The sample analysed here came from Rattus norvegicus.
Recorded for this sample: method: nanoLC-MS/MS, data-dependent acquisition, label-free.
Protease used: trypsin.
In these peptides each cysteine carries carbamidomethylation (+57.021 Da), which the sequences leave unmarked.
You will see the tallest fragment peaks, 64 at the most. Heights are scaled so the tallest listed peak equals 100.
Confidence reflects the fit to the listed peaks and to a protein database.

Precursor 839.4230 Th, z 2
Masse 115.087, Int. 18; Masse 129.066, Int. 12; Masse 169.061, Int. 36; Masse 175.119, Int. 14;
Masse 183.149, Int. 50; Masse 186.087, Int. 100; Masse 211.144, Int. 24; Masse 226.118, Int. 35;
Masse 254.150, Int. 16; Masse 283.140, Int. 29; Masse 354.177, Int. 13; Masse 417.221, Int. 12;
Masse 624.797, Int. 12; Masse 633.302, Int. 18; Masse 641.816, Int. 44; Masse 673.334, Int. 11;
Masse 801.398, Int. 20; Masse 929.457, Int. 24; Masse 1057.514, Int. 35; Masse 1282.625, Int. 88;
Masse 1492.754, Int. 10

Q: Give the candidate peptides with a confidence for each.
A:
  GQPLPQQQQQQNQR: 99%

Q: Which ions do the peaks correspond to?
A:
- 175.119: y1
- 417.221: y3
- 673.334: y5
- 801.398: y6
- 929.457: y7
- 1057.514: y8
- 1282.625: y10
- 641.816: y10^2
- 1492.754: y12
- 186.087: b2
- 283.140: b3
- 633.302: y10-NH3^2
- 169.061: b2-NH3
- 183.149: PL-CO internal
- 211.144: PL internal
- 226.118: QP internal
- 354.177: PQQ internal

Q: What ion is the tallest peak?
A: The peak at m/z 186.087 belongs to b2, i.e. the first 2 residues (GQ), charge 1+.